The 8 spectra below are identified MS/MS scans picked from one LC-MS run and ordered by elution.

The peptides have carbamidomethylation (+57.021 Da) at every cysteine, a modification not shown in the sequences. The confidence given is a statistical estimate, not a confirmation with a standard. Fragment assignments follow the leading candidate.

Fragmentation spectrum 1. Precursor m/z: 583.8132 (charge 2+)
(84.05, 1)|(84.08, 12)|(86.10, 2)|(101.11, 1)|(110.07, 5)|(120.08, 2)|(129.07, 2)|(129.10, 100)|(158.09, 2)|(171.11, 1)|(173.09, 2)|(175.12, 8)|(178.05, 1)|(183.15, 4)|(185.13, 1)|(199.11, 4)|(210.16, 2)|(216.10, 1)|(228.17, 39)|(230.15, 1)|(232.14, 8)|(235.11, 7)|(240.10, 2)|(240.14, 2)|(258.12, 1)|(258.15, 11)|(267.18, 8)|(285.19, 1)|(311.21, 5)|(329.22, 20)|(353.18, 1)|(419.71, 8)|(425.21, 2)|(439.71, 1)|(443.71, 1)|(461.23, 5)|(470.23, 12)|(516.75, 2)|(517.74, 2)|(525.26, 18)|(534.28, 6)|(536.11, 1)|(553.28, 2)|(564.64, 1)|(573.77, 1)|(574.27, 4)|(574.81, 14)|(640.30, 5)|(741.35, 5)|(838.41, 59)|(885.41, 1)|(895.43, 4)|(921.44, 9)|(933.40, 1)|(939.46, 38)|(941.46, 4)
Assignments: 175.12 [y1 +R]; 425.21 [y3 +SY]; 553.28 [y4 +Q]; 640.30 [y5 +S]; 741.35 [y6 +T]; 838.41 [y7 +P]; 419.71 [y7++]; 939.46 [y8 +T]; 470.23 [y8++]; 534.28 [y9++ +K]; 228.17 [b2 +VK]; 329.22 [b3 +T]; 158.09 [y1-NH3]; 921.44 [y8-H2O]; 461.23 [y8-H2O++]; 210.16 [b2-H2O]; 311.21 [b3-H2O]; 574.81 [prec-H2O++]; 171.11 [int TP-CO]; 199.11 [int TP]; 216.10 [int SQ]; 230.15 [int KT]; 84.05 [imm(Q-NH3)]; 84.08 [imm(K-NH3)]; 101.11 [imm(K)]
Proposed sequence: VKTPTSQSYR
Certainty: near certain
Mass error: +2.3 ppm; Bond coverage: 8 of 9; Source protein: Zinc finger protein 281 (ZNF281, Q9Y2X9); Position in protein: 886-895; Protein's organism: Homo sapiens

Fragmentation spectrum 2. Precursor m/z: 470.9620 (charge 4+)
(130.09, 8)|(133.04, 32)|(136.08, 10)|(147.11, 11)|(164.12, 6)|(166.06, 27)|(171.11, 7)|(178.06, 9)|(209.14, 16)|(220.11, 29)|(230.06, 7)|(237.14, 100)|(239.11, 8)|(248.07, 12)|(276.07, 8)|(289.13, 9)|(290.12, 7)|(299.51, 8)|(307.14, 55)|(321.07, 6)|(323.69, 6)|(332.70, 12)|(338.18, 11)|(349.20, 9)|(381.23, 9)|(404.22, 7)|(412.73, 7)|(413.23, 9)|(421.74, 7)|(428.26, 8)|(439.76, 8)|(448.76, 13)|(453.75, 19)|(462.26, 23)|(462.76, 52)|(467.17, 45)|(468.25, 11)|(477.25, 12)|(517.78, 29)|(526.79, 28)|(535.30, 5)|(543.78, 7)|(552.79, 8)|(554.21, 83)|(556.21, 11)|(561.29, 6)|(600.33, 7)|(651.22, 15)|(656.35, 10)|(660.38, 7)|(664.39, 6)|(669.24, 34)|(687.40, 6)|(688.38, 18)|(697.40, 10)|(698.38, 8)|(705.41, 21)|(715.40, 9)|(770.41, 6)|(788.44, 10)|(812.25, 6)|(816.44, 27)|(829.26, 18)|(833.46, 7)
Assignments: 147.11 [y1 +K]; 307.14 [y2 +C]; 467.17 [y3 +C]; 554.21 [y4 +S]; 669.24 [y5 +D]; 829.26 [y6 +C]; 237.14 [b2 +VH]; 338.18 [b3 +T]; 664.39 [b6 +GLR]; 332.70 [b6++]; 381.23 [b7++ +P]; 462.76 [b8++ +Y]; 526.79 [b9++ +Q]; 130.09 [y1-NH3]; 289.13 [y2-H2O]; 290.12 [y2-NH3]; 651.22 [y5-H2O]; 323.69 [b6-H2O++]; 453.75 [b8-H2O++]; 517.78 [b9-H2O++]; 209.14 [a2]; 171.11 [int GL]; 230.06 [int SC-H2O]; 239.11 [int HT]; 248.07 [int SC]; 276.07 [int CD]; 321.07 [int CC]; 428.26 [int TGLR]; 133.04 [imm(C(cam))]; 136.08 [imm(Y)]
Proposed sequence: VHTGLRPYQCDSCCK
Certainty: near certain
Mass error: +3.3 ppm; Bond coverage: 11 of 14; Source protein: Zinc finger and BTB domain-containing protein 7A (ZBTB7A, O95365); Position in protein: 459-473; Protein's organism: Homo sapiens

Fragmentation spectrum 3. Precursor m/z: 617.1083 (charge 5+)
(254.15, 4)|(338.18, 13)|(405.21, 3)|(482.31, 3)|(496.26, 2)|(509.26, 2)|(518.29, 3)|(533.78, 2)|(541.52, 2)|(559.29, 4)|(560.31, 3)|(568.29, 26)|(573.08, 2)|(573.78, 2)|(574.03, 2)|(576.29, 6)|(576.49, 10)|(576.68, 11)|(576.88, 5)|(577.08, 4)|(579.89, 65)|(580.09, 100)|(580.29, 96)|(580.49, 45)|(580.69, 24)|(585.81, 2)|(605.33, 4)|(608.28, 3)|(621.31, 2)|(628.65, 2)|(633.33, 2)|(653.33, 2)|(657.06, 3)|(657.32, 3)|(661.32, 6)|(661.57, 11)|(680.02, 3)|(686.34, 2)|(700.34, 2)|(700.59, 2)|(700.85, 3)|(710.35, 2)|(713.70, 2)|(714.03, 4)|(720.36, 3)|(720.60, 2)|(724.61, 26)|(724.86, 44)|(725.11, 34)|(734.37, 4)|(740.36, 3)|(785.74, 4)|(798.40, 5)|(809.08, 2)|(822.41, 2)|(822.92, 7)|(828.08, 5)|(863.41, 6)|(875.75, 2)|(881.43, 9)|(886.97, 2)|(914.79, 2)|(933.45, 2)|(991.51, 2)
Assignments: 405.21 [y3 +TER]; 518.29 [y4 +L]; 605.33 [y5 +S]; 734.37 [y6 +E]; 863.41 [y7 +E]; 991.51 [y8 +K]; 496.26 [y8++]; 560.31 [y9++ +K]; 653.33 [y11++ +GE]; 710.35 [y12++ +N]; 822.92 [y14++ +PQ]; 886.97 [y15++ +K]; 680.02 [y17+++ +HQ]; 713.70 [y18+++ +T]; 809.08 [y21+++ +ASQ]; 828.08 [y22+++ +G]; 881.43 [y23+++ +C]; 933.45 [y25+++ +GV]; 579.89 [y26^5 +P]; 740.36 [b21+++]; 580.09 [y26^5 isotope]; 580.29 [y26^5 2nd isotope]; 580.49 [y26^5 3rd isotope]; 714.03 [y18+++ isotope]
Proposed sequence: SVPGVCGASQTHQKPQNGEKKEESLTER
Certainty: very likely
Mass error: +3.4 ppm; Bond coverage: 18 of 27; Source protein: Probable ATP-dependent RNA helicase DDX52 (DDX52, Q9Y2R4); Position in protein: 54-81; Protein's organism: Homo sapiens

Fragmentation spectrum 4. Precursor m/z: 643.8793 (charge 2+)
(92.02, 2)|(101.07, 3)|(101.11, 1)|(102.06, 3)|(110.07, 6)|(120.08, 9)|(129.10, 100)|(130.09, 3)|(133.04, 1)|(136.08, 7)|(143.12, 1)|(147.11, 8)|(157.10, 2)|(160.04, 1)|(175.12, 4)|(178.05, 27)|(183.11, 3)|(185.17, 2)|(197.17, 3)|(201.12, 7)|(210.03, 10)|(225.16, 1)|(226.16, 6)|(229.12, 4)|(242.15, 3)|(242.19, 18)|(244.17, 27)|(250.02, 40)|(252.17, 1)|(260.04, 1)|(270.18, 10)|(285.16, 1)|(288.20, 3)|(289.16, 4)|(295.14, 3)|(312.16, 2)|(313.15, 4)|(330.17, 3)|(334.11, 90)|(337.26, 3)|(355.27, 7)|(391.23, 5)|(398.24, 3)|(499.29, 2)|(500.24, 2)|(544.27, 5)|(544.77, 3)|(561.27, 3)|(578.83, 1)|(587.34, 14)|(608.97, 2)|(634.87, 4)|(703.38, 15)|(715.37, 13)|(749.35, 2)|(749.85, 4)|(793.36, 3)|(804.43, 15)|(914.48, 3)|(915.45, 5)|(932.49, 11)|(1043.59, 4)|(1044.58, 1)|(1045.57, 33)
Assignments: 147.11 [y1 +K]; 244.17 [y2 +P]; 391.23 [y3 +F]; 703.38 [y6 +PNT]; 804.43 [y7 +T]; 932.49 [y8 +Q]; 1045.57 [y9 +L]; 587.34 [y10++ +K]; 242.19 [b2 +IK]; 355.27 [b3 +L]; 398.24 [b7++]; 1043.59 [b9 +TF]; 129.10 [y1-H2O]; 130.09 [y1-NH3]; 226.16 [y2-H2O]; 914.48 [y8-H2O]; 915.45 [y8-NH3]; 578.83 [y10-NH3++]; 225.16 [b2-NH3]; 337.26 [b3-H2O]; 634.87 [prec-H2O++]; 295.14 [int TPN-H2O]; 313.15 [int TPN]; 101.07 [imm(Q)]; 101.11 [imm(K)]; 120.08 [imm(F)]
Proposed sequence: IKLQTPNTFPK
Certainty: near certain
Mass error: +3.6 ppm; Bond coverage: 9 of 10; Source protein: Nucleolar and coiled-body phosphoprotein 1 (NOLC1, Q14978); Position in protein: 603-613; Protein's organism: Homo sapiens

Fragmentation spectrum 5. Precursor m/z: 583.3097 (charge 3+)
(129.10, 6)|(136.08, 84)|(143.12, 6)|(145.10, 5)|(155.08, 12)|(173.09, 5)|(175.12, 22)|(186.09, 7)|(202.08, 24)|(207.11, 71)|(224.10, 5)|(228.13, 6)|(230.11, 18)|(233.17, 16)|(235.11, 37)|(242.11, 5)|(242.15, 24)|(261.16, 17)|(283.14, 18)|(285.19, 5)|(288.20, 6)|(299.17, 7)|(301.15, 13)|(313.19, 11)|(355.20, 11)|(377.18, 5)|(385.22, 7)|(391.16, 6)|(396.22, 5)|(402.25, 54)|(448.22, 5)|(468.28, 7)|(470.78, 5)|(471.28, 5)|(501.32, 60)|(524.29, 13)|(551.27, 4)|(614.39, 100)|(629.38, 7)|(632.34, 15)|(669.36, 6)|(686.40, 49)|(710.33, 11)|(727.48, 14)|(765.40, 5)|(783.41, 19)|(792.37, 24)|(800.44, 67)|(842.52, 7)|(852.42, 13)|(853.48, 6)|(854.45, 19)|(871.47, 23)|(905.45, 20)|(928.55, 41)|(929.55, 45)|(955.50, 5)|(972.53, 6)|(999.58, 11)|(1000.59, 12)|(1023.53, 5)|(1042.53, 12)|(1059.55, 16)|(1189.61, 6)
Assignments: 175.12 [y1 +R]; 288.20 [y2 +L]; 402.25 [y3 +N]; 501.32 [y4 +V]; 629.38 [y5 +Q]; 686.40 [y6 +G]; 800.44 [y7 +N]; 871.47 [y8 +A]; 972.53 [y9 +T]; 1059.55 [y10 +S]; 242.15 [b3 +AGI]; 313.19 [b4 +A]; 385.22 [y3-NH3]; 783.41 [y7-NH3]; 854.45 [y8-NH3]; 955.50 [y9-NH3]; 1042.53 [y10-NH3]; 1189.61 [y11-NH3]; 396.22 [b5-H2O]; 524.29 [b6-H2O]; 285.19 [a4]; 283.14 [int ATQ-H2O]; 301.15 [int ATQ]; 377.18 [int TQF]; 448.22 [int ATQF]
Proposed sequence: AGIATQFSTANGQVNLR
Certainty: near certain
Mass error: +3.4 ppm; Bond coverage: 12 of 16; Source protein: Zinc finger protein 148 (ZNF148, Q9UQR1); Position in protein: 742-758; Protein's organism: Homo sapiens

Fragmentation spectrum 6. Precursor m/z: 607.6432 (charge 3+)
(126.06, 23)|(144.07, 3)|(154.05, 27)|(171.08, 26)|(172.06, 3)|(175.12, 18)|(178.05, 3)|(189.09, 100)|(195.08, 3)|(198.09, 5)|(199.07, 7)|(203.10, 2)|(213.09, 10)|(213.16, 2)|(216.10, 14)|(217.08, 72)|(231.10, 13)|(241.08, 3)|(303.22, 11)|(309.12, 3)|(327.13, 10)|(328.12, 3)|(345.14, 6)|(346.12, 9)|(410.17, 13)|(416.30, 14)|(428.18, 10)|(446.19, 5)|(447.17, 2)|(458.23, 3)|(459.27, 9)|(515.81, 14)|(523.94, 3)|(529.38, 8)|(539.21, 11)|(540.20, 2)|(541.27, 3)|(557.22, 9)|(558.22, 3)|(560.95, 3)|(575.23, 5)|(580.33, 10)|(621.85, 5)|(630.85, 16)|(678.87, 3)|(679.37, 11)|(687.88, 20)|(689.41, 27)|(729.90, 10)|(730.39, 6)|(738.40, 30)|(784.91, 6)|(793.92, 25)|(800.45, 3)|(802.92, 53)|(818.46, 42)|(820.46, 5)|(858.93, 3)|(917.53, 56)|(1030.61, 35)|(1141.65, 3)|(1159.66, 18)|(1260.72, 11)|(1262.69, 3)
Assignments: 175.12 [y1 +R]; 303.22 [y2 +K]; 416.30 [y3 +L]; 529.38 [y4 +I]; 689.41 [y5 +C]; 818.46 [y6 +E]; 917.53 [y7 +V]; 459.27 [y7++]; 1030.61 [y8 +I]; 515.81 [y8++]; 1159.66 [y9 +E]; 580.33 [y9++]; 1260.72 [y10 +T]; 630.85 [y10++]; 687.88 [y11++ +N]; 738.40 [y12++ +T]; 802.92 [y13++ +E]; 217.08 [b2 +SE]; 346.12 [b3 +E]; 447.17 [b4 +T]; 800.45 [y6-H2O]; 1141.65 [y9-H2O]; 621.85 [y10-H2O++]; 678.87 [y11-H2O++]; 679.37 [y11-NH3++]; 793.92 [y13-H2O++]; 858.93 [y14-NH3++]; 199.07 [b2-H2O]; 328.12 [b3-H2O]; 189.09 [a2]; 198.09 [int TN-H2O]; 203.10 [int ET-CO]; 213.09 [int ET-H2O]; 213.16 [int IV]; 216.10 [int TN]; 231.10 [int ET]; 327.13 [int ETN-H2O]; 345.14 [int ETN]; 446.19 [int ETNT]; 458.23 [int NTEI]
Proposed sequence: SEETNTEIVECILKR
Certainty: near certain
Mass error: +5.0 ppm; Bond coverage: 13 of 14; Source protein: Proliferation marker protein Ki-67 (MKI67, P46013); Position in protein: 893-907; Protein's organism: Homo sapiens

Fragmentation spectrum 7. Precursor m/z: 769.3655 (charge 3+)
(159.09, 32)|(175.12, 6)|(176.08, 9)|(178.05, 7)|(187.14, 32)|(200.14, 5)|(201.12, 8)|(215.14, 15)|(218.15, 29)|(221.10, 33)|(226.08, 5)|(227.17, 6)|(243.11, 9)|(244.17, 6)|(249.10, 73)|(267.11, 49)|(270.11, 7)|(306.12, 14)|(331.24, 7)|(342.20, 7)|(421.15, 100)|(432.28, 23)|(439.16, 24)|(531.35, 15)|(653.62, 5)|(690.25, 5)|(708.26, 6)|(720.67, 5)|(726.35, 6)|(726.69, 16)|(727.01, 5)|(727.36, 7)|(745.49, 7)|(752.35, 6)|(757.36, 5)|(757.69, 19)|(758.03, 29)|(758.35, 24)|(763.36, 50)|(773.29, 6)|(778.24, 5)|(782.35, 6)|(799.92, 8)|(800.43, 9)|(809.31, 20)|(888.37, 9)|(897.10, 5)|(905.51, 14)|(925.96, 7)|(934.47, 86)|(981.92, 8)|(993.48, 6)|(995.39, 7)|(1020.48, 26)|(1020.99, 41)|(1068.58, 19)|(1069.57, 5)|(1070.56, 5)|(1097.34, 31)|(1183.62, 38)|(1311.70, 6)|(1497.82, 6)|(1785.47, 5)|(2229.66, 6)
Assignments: 218.15 [y2 +AK]; 331.24 [y3 +I]; 432.28 [y4 +T]; 531.35 [y5 +V]; 745.49 [y7 +TL]; 905.51 [y8 +C]; 1068.58 [y9 +Y]; 1183.62 [y10 +D]; 1311.70 [y11 +K]; 799.92 [y13++ +TW]; 934.47 [y16++ +PGD]; 1020.48 [y18++ +GD]; 726.35 [y19+++ +H]; 267.11 [b2 +EH]; 439.16 [b4 +GD]; 708.26 [b7 +PGD]; 809.31 [b8 +T]; 995.39 [b9 +W]; 888.37 [b15++]; 200.14 [y2-H2O]; 201.12 [y2-NH3]; 925.96 [y16-NH3++]; 249.10 [b2-H2O]; 306.12 [b3-H2O]; 421.15 [b4-H2O]; 690.25 [b7-H2O]; 763.36 [prec-H2O+++]; 187.14 [int TL-CO]; 215.14 [int TL]; 270.11 [int GDP]; 159.09 [imm(W)]; 1020.99 [y18++ isotope]
Proposed sequence: EHGDPGDTWKDYCTLVTIAK
Certainty: near certain
Mass error: +2.7 ppm; Bond coverage: 14 of 19; Source protein: Krueppel-like factor 9 (KLF9, Q13886); Position in protein: 46-65; Protein's organism: Homo sapiens

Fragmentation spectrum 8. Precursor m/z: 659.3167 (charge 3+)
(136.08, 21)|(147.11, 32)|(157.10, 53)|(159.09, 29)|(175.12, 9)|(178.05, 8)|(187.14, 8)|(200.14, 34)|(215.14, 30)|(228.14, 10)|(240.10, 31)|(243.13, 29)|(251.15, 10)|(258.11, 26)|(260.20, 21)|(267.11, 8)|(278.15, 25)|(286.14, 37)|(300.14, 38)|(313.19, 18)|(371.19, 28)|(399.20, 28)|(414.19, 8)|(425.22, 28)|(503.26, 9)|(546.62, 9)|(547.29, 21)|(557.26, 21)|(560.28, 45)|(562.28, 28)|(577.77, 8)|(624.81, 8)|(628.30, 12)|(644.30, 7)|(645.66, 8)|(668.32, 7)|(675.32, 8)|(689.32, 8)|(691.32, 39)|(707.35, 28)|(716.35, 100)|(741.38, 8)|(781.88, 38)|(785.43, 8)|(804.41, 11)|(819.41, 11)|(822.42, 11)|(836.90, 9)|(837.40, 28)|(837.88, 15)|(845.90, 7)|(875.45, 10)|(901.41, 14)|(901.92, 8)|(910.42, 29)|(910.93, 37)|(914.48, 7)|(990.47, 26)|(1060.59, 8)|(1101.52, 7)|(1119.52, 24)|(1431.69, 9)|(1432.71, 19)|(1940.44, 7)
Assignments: 147.11 [y1 +K]; 278.15 [y2 +M]; 425.22 [y3 +F]; 562.28 [y4 +H]; 691.32 [y5 +E]; 804.41 [y6 +I]; 875.45 [y7 +A]; 990.47 [y8 +D]; 1119.52 [y9 +E]; 1431.69 [y12 +PSK]; 716.35 [y12++]; 781.88 [y13++ +M]; 845.90 [y14++ +Q]; 910.42 [y15++ +E]; 157.10 [b1 +[+43.0058]-L]; 286.14 [b2 +E]; 414.19 [b3 +Q]; 1101.52 [y9-H2O]; 707.35 [y12-H2O++]; 836.90 [y14-H2O++]; 837.40 [y14-NH3++]; 901.41 [y15-H2O++]; 901.92 [y15-NH3++]; 215.14 [int IE-CO]; 240.10 [int EQ-H2O]; 243.13 [int IE]; 258.11 [int EQ]; 267.11 [int EH]; 313.19 [int PSK]; 628.30 [int PSKEDA]; 910.93 [y15++ isotope]
Proposed sequence: [+43.0058]-LEQMPSKEDAIEHFMK
Certainty: near certain
Mass error: +5.2 ppm; Bond coverage: 13 of 15; Source protein: Poly [ADP-ribose] polymerase 1 (PARP1, P09874); Position in protein: 601-616; Protein's organism: Homo sapiens

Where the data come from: The biological source of the sample is Homo sapiens. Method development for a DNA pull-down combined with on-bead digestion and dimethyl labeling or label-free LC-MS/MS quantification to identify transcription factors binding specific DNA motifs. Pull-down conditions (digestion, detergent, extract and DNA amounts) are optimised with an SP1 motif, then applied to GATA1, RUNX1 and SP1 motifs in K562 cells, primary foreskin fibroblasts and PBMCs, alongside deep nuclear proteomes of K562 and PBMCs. Sample details: treatment: SP1 motif DNA; method: label-free; reduction/alkylation: DTT and iodoacetamide. Protease for the digest: trypsin. Fragment ions were generated by HCD.